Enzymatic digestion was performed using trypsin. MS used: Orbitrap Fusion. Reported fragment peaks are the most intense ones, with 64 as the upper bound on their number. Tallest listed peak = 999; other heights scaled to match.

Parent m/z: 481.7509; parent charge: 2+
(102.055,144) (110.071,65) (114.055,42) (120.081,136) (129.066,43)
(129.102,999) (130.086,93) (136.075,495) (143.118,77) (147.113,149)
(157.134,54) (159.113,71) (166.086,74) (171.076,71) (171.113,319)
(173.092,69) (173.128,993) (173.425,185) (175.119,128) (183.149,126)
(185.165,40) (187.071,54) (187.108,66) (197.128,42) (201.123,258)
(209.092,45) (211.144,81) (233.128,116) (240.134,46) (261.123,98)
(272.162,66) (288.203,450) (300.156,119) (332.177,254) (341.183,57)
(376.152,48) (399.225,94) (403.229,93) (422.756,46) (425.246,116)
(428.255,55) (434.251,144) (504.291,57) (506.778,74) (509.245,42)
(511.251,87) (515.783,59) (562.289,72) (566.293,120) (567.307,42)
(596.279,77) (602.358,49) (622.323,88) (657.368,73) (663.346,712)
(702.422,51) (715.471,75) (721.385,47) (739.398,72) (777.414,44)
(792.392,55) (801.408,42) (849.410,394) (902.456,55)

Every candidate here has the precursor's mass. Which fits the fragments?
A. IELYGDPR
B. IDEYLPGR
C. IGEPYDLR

C, sequence IGEPYDLR.

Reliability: 99%
Peak annotations: Imm-E 102.06, Imm-Y 136.08, a2 143.12, b2 171.11, y1 175.12, a3 272.16, y2 288.20, b3 300.16, y5^2+ 332.18, int(PYD) 376.15, y3 403.23, y4 566.29, y5 663.35, y6 792.39, y7 849.41